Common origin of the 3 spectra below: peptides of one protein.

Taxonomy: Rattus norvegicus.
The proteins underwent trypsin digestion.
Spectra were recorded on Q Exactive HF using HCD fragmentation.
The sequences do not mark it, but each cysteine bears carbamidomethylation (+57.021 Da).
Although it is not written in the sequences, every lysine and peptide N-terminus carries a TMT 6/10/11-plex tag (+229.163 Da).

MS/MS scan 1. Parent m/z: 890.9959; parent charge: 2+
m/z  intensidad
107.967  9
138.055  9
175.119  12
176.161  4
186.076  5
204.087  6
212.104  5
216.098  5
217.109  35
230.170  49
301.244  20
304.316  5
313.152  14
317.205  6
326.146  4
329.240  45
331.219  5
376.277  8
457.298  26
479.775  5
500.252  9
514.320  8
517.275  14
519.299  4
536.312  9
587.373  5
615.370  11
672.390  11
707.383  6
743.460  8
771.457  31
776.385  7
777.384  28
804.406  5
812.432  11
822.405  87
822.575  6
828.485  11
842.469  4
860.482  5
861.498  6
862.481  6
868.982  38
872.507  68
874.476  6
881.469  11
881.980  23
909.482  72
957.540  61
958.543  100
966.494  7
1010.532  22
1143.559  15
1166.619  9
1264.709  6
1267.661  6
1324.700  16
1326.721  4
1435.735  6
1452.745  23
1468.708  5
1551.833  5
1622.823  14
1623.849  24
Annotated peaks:
175.12 → y(1) +R
517.28 → y(5)
812.43 → y(8) +PPT
909.48 → y(9) +P
1010.53 → y(10) +T
1166.62 → y(12) +GV
1267.66 → y(13) +T
1324.70 → y(14) +G
1452.75 → y(15) +Q
329.24 → b(1) +V
457.30 → b(2) +Q
514.32 → b(3) +G
615.37 → b(4) +T
672.39 → b(5) +G
771.46 → b(6) +V
872.51 → b(7) +T
1264.71 → b(11)
500.25 → y(5)-NH3
1435.74 → y(15)-NH3
301.24 → a(1)
587.37 → a(4)
743.46 → a(6)
881.98 → prec-H2O^2
216.10 → internal-GTG
230.17 → intact tag
Peptide: VQGTGVTPPPTPSGTR, probability 0.99

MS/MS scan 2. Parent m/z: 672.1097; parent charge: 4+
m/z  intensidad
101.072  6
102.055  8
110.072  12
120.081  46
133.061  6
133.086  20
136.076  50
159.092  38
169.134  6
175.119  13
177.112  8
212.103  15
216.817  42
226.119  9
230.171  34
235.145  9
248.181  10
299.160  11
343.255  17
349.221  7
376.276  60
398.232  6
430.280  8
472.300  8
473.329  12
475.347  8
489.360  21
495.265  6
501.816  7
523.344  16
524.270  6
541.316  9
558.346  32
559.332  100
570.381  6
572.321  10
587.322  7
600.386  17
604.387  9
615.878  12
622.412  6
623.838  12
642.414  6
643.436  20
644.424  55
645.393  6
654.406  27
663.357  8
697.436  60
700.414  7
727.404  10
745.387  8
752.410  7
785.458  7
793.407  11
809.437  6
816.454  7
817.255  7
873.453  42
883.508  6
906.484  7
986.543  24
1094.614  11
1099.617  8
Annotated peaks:
175.12 → y(1) +R
430.28 → y(4) +GVV
600.39 → y(6) +GI
697.44 → y(7) +P
349.22 → y(7)^2
883.51 → y(8) +W
1094.61 → y(10) +PN
587.32 → b(3) +EVE
745.39 → b(5) +GT
873.45 → b(7) +AG
986.54 → b(8) +L
1099.62 → b(9) +L
559.33 → a(3)
102.06 → imm(E)
136.08 → imm(Y)
159.09 → imm(W)
230.17 → intact tag
Peptide: EVEGTAGLLYVDDPNWPGIGVVR, probability 0.99

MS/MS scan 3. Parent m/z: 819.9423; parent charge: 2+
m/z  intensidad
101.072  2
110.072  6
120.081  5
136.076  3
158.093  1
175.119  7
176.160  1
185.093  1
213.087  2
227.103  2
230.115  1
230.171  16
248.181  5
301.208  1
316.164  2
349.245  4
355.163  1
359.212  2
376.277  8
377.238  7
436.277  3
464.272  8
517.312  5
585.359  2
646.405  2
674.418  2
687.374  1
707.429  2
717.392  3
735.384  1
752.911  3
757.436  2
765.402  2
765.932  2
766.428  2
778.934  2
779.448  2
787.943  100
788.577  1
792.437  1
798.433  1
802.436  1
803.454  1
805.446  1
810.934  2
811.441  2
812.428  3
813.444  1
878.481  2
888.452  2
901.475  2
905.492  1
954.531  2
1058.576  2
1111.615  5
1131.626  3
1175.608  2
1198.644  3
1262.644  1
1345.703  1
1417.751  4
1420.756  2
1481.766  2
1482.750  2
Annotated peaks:
175.12 → y(1) +R
517.31 → y(5)
717.39 → y(7) +AE
1175.61 → y(11)
1262.64 → y(12) +S
377.24 → b(1) +F
464.27 → b(2) +S
158.09 → y(1)-NH3
316.16 → y(3)-NH3
901.48 → y(9)-CH4SO
1111.62 → y(11)-CH4SO
1198.64 → y(12)-CH4SO
1058.58 → b(8)-CH4SO
1345.70 → b(11)-H2O
349.25 → a(1)
436.28 → a(2)
787.94 → prec-CH4SO^2
810.93 → prec-H2O^2
120.08 → imm(F)
230.17 → intact tag
811.44 → prec-H2O^2 M+1
Peptide: FSPLM(ox)TAEALGTR, probability 0.99

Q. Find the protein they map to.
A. Pyridoxal-dependent decarboxylase domain-containing protein 1 (Pdxdc1, A0A1W2Q6L1).

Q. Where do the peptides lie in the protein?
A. FSPLMTAEALGTR (496-508), EVEGTAGLLYVDDPNWPGIGVVR (539-561), VQGTGVTPPPTPSGTR (718-733).

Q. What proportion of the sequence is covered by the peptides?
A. Covered: 52 of 820 residues = 6%.